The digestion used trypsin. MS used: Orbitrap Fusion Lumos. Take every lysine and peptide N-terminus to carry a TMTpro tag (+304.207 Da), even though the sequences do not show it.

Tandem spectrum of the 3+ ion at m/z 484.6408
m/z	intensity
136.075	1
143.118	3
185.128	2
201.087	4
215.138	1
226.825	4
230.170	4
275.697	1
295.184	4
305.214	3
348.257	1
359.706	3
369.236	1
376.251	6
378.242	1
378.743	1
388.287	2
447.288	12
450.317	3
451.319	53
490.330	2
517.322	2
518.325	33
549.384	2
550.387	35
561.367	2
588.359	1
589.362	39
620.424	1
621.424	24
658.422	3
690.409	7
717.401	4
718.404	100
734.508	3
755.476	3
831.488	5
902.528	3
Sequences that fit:
#1 AAAAEIAVK (almost certain)
Elemental formula: C53[13C]14H116N12[15N]4O18
Mass error: +0.1 ppm
Explained intensity: 88%
Backbone bonds with an ion: 8 of 8
Precursor neutral mass: 1450.901 Da
Stretches of unproven order: none
Fragment ions: 185.128 is IA internal, 201.087 is AE internal, 275.697 is y2++, 305.214 is intact tag, 348.257 is a1, 376.251 is b1, 447.288 is b2, 451.319 is y1, 490.330 is a3, 518.325 is b3, 550.387 is y2, 561.367 is a4, 589.362 is b4, 621.424 is y3, 690.409 is a5, 718.404 is b5, 734.508 is y4, 831.488 is b6, 902.528 is b7